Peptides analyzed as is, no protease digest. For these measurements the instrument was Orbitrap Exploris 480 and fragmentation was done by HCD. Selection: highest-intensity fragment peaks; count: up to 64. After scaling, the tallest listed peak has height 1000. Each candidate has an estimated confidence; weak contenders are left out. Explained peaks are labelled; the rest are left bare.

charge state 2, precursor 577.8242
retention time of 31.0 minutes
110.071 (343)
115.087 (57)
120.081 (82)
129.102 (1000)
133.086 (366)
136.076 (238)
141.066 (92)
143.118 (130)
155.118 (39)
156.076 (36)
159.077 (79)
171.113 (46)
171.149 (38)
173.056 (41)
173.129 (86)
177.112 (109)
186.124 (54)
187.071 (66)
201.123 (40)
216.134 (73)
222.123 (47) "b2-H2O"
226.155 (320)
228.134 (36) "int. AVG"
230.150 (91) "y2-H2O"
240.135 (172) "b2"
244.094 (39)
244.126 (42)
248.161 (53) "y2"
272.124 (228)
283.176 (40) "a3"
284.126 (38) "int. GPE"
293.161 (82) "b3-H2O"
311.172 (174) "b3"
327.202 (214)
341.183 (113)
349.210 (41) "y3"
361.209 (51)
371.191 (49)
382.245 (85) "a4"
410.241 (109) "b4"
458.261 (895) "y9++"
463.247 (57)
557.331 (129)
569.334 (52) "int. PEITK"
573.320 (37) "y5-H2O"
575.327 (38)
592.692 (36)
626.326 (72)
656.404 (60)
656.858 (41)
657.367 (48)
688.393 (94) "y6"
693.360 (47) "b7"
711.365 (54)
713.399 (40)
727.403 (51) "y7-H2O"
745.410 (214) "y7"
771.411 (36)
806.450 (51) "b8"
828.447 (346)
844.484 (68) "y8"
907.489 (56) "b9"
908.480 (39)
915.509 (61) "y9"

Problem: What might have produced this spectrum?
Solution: (pyro)-QKAVGPEITKT
Estimated probability: 99%

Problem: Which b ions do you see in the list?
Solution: b2, b3, b4, b7, b8 and b9.

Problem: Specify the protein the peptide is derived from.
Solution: Serine/threonine-protein phosphatase 2A 65 kDa regulatory subunit A alpha isoform (PPP2R1A, P30153, Homo sapiens), residues 271 to 281.